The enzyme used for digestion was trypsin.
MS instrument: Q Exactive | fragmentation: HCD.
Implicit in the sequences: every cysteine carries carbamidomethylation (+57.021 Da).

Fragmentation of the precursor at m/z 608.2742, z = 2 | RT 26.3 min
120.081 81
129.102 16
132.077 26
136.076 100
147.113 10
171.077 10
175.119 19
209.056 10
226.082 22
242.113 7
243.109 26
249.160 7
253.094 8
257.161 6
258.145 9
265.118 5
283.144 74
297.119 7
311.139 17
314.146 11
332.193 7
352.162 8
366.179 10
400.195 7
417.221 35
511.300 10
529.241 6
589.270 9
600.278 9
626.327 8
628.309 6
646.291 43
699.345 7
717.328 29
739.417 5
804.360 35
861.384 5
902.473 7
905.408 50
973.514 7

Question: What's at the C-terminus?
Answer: It is arginine (R).

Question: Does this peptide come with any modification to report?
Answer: The answer is no.

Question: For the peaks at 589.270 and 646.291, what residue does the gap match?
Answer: The gap amounts to 57.021; the matching residue is glycine (G) at residue mass 57.021.

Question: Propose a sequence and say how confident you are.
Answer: FYTSAGGDNQR
Est. probability: 0.99
Next best: none close

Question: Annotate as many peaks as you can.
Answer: imm. F (120.081), imm. Y (136.076), y1 (175.119), internal NQ (243.109), internal YT (265.118), a2 (283.144), b2 (311.139), y3-NH3 (400.195), y3 (417.221), y5 (589.270), y6 (646.291), y7 (717.328), y8 (804.360), y9 (905.408)

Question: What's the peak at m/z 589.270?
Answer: m/z 589.270 = y5; the last 5 residues (GDNQR), charge 1+.